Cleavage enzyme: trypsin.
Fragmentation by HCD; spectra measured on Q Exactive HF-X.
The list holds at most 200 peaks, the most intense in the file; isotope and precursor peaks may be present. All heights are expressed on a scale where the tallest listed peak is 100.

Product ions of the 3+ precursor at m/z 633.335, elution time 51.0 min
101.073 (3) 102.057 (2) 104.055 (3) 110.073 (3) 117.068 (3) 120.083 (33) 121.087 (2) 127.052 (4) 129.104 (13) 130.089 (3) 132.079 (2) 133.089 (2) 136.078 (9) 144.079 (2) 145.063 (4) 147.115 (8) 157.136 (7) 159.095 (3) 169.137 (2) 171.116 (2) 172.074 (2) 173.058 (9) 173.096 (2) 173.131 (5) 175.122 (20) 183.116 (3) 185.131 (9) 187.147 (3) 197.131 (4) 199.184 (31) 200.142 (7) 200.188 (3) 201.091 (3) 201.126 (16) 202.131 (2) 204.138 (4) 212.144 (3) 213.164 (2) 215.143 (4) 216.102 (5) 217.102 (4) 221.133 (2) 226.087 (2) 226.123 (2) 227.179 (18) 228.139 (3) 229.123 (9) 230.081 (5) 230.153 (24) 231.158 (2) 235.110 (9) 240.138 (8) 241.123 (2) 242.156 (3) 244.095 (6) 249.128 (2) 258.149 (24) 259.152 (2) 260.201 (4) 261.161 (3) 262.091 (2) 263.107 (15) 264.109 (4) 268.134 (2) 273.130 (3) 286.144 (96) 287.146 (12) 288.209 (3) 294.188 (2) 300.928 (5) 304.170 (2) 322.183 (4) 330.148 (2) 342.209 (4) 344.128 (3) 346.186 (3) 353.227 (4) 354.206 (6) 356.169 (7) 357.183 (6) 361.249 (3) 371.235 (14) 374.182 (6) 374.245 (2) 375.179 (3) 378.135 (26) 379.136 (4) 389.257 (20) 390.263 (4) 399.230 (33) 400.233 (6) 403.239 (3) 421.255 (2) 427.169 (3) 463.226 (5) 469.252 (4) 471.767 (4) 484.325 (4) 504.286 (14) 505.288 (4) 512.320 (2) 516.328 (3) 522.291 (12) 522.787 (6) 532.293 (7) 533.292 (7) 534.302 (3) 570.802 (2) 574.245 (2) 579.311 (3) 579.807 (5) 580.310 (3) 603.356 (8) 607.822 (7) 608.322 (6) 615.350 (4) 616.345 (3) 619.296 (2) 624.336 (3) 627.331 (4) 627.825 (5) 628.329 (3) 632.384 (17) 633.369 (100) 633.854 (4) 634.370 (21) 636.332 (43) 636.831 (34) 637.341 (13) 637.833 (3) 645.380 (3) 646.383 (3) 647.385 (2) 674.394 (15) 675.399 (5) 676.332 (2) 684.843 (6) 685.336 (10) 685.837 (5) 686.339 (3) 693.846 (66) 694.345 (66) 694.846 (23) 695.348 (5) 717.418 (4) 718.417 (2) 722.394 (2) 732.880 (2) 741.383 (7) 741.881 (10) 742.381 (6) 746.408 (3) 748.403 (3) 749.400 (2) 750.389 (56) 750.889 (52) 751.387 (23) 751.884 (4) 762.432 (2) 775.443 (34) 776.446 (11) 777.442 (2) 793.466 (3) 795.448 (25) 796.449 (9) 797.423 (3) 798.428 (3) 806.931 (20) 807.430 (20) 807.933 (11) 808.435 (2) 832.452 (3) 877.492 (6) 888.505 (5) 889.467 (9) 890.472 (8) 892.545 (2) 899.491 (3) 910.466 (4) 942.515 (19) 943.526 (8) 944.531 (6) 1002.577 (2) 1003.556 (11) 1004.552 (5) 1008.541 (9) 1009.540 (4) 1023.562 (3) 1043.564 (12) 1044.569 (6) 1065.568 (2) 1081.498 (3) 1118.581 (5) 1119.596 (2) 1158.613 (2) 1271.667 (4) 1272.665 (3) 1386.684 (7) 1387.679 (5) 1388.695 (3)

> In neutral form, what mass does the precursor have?
1896.983 Da, obtained as 3 × (m/z − 1.00728).

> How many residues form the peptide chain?
Residues: 17.

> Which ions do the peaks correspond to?
175.122 = y1 +R | 288.209 = y2 +I | 389.257 = y3 +T | 504.286 = y4 +D | 795.448 = y6 +YK | 942.515 = y7 +F | 471.767 = y7^2 | 1043.564 = y8 +T | 522.291 = y8^2 | 579.311 = y9^2 +N | 607.822 = y10^2 +G | 1271.667 = y11 +G | 636.332 = y11^2 | 1386.684 = y12 +D | 693.846 = y12^2 | 750.389 = y13^2 +I | 806.931 = y14^2 +L | 173.058 = b2 +GD | 286.144 = b3 +I | 399.230 = b4 +L | 512.320 = b5 +I | 741.383 = b8 +DGG | 615.350 = y5-NH3 | 570.802 = y9-NH3^2 | 627.825 = y11-NH3^2 | 684.843 = y12-H2O^2 | 685.336 = y12-NH3^2 | 741.881 = y13-NH3^2 | 268.134 = b3-H2O | 145.063 = a2 | 258.149 = a3 | 371.235 = a4 | 627.331 = p-H2O^3 | 144.079 = internal-GN-CO | 172.074 = internal-GN | 187.147 = internal-TI-CO | 197.131 = internal-TI-H2O | 199.184 = internal-IL-CO | 201.126 = internal-DI-CO | 215.143 = internal-TI | 216.102 = internal-NT | 221.133 = internal-TF-CO | 227.179 = internal-IL | 229.123 = internal-DI | 230.081 = internal-DGG | 249.128 = internal-TF | 330.148 = internal-GGNT | 342.209 = internal-DIL | 120.083 = F immonium | 136.078 = Y immonium | 121.087 = F immonium 13C | 200.188 = internal-IL-CO 13C | 202.131 = internal-DI-CO 13C | 259.152 = a3 13C | 287.146 = b3 13C | 390.263 = y3 13C | 400.233 = b4 13C | 505.288 = y4 13C | 608.322 = y10^2 13C | 628.329 = y11-NH3^2 13C | 636.831 = y11^2 13C | 685.837 = y12-NH3^2 13C | 686.339 = y12-NH3^2 13C2 | 694.345 = y12^2 13C | 694.846 = y12^2 13C2 | 695.348 = y12^2 13C3 | 742.381 = y13-NH3^2 13C | 750.889 = y13^2 13C | 751.387 = y13^2 13C2 | 751.884 = y13^2 13C3 | 796.449 = y6 13C | 807.430 = y14^2 13C | 807.933 = y14^2 13C2 | 808.435 = y14^2 13C3 | 943.526 = y7 13C | 944.531 = y7 13C2 | 1044.569 = y8 13C | 1272.665 = y11 13C | 1387.679 = y12 13C

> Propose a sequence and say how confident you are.
GDILIDGGNTFYKDTIR
P(correct): 0.99
Also possible: none in contention

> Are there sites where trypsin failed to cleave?
The enzyme failed to cut after K13, giving a count of 1.

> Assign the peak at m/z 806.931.
The identity of the m/z 806.931 peak is y14^2: the last 14 residues (LIDGGNTFYKDTIR), charge 2+.

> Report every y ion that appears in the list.
y1, y2, y3, y4, y6, y7, y8, y9, y10, y11, y12, y13 and y14.